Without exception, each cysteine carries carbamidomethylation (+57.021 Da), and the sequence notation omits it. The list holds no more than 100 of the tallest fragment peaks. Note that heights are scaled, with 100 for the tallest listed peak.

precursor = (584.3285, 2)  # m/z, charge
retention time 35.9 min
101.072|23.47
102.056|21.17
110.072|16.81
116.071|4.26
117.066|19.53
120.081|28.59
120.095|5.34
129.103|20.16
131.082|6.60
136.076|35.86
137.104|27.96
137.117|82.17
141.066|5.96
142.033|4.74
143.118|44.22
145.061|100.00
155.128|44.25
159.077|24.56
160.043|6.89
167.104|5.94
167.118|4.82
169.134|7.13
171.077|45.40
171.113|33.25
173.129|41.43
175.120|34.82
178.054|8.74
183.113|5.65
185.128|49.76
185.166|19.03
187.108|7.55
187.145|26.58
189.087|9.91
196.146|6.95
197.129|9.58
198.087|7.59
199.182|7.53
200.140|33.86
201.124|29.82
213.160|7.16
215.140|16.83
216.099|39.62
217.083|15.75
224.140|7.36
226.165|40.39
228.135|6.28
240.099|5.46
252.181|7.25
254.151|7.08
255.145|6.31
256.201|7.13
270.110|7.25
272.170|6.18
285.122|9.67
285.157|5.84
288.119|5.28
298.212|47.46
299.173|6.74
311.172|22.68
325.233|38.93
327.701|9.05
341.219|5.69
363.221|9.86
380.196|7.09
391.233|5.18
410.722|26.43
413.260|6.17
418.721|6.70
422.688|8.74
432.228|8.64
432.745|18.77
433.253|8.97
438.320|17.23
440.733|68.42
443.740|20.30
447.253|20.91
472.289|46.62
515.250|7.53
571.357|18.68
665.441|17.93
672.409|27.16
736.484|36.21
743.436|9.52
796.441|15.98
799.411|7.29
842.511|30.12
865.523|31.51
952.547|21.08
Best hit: SGASEANLIVAK(+8.01), 0.99
PTMs: a heavy SILAC label on K12; Formula: C43[13C]6H86N12[15N]2O18; Cleavages seen: 9 of 11; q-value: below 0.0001; Order not shown by the fragments: S1-G2, N7-L8
Annotation: 145.061 is b2; 137.117 is y1-H2O; 155.128 is y1; 226.165 is y2; 216.099 is b3; 325.233 is y3; 736.484 is y7; 865.523 is y8; 102.056 is E immonium; 952.547 is y9; 117.066 is a2; 665.441 is y6; 438.320 is y4; 285.122 is b4-H2O; 198.087 is b3-H2O; 270.110 is internal-ASE-H2O; 299.173 is internal-ANL; 341.219 is internal-NLI; 288.119 is internal-ASE

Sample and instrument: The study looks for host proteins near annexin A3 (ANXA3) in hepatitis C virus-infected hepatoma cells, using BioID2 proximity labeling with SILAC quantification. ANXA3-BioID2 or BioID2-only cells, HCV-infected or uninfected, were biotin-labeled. Sample details: organism: Homo sapiens; hepatitis C virus; strain: Huh7.5; material: cell lysate streptavidin pull-down; extract: biotinylated proteins, streptavidin enrichment, in-gel trypsin digest. The proteins were cleaved with trypsin. These are HCD spectra acquired on Q Exactive.